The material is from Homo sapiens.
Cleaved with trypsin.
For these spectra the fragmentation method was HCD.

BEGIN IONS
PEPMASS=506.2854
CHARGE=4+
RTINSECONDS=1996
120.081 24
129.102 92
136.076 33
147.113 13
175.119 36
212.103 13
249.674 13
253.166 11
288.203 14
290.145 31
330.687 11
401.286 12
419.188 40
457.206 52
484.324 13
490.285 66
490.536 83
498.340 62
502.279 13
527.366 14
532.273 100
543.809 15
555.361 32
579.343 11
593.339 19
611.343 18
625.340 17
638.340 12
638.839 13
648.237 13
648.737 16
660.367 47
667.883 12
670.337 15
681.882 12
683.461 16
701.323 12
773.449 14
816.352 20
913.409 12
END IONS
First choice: LRITAKGQM[Oxidation]AYIKLEDR
Est. probability: 0.99
Alternative assignments: nothing close
Formula: C88H152N26O26S; Calculated mass: 2021.1092 Da; Cleavages seen: 10 of 16; Protein: Adaptin ear-binding coat-associated protein 2 (NECAP2, Q9NVZ3); Protein positions: 46-62; Taxon: Homo sapiens; Neutral mass: 2021.112 Da; Order not shown by the fragments: L1-T4, G7-A10
Peaks accounted for: 136.076 imm Y, 175.119 y1, 253.166 b2-NH3, 290.145 y2, 330.687 y5^2, 419.188 y3, 484.324 b4, 490.285 parent-CH4SO^4, 490.536 parent-CH4SO^4 M+1, 527.366 a5, 532.273 y4, 543.809 b10^2, 555.361 b5, 625.340 b11^2, 638.340 y11-CH4SO^2, 638.839 y11-CH4SO^2 M+1, 660.367 y5, 670.337 y11^2, 681.882 b12^2, 683.461 b6, 773.449 y6